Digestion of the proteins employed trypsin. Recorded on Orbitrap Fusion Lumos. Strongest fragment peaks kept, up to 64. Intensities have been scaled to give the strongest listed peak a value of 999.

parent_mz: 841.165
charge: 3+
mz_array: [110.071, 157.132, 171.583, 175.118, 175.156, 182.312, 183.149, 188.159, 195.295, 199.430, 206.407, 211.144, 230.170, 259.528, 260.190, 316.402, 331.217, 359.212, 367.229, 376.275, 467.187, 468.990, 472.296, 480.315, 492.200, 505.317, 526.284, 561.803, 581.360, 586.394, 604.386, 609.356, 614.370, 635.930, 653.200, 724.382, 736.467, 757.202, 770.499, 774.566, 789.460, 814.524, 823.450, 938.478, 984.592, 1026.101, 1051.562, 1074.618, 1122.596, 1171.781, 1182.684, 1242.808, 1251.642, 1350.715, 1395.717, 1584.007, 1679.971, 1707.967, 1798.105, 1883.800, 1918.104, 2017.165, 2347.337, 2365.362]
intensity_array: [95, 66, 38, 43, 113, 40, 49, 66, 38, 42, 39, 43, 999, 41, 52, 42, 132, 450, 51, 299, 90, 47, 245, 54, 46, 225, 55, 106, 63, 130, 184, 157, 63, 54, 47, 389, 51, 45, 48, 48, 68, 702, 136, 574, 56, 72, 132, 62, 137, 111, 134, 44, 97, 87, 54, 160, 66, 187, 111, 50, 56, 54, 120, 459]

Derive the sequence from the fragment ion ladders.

For the precursor at m/z 841.165 in charge state 3+, the neutral mass is 2520.473 Da.

y ions: C-terminus first, starting mass water plus a proton (19.018):
y1 376.275: +357.257 = K(+229.16)
y2 505.317: +129.042 = E
y3 604.386: +99.069 = V
y5 814.524: +210.138 = maybe L/I + P; order not shown
y6 1171.781: +357.257 = K(+229.16)
y? 1584.007: +412.226 = unidentified residues
y? 1798.105: +214.098 = maybe D + V; order not shown
Whole peptide (MH+) minus the last y ion: 723.38 = unidentified residues

b series | from N-terminus | start H+ (1.007):
b1 359.212: +358.205 = E with the terminal +229.16
b2 472.296: +113.084 = L/I
b3 609.356: +137.060 = H
b4 724.382: +115.026 = D
b5 823.450: +99.068 = V
b6 938.478: +115.028 = D
b7 1051.562: +113.084 = L/I
b8 1122.596: +71.034 = A
b9 1251.642: +129.046 = E
b10 1350.715: +99.073 = V
b11 1707.967: +357.252 = K(+229.16)
b13 1918.104: +210.137 = maybe L/I + P; order not shown
b14 2017.165: +99.061 = V
From the last b ion to the whole peptide (MH+ - H2O): 486.30 = maybe E + K(+229.16); order not shown

Putting the steps together: (tmt)-ELHDVDLAEVK(tmt)[gap 210.137]VEK(tmt). This is not a full sequence. L is written for L/I.

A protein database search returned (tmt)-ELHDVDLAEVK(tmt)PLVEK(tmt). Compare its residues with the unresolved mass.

PL accounts for the 210.137 gap (calc. 210.137).
Peptide mass: 2520.477 Da (calculated).

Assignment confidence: 99%
What each peak is: 376.275 y1 | 505.317 y2 | 604.386 y3 | 814.524 y5 | 1171.781 y6 | 586.394 y6(2+) | 635.930 y7(2+) | 1584.007 y10 | 1798.105 y12 | 359.212 b1 | 472.296 b2 | 609.356 b3 | 724.382 b4 | 823.450 b5 | 938.478 b6 | 1051.562 b7 | 526.284 b7(2+) | 1122.596 b8 | 561.803 b8(2+) | 1251.642 b9 | 1350.715 b10 | 1707.967 b11 | 1918.104 b13 | 2017.165 b14 | 331.217 a1 | 581.360 a3 | 1679.971 a11 | 183.149 internal PL-CO | 211.144 internal PL | 467.187 internal HDVD | 110.071 immonium H | 230.170 cleaved tag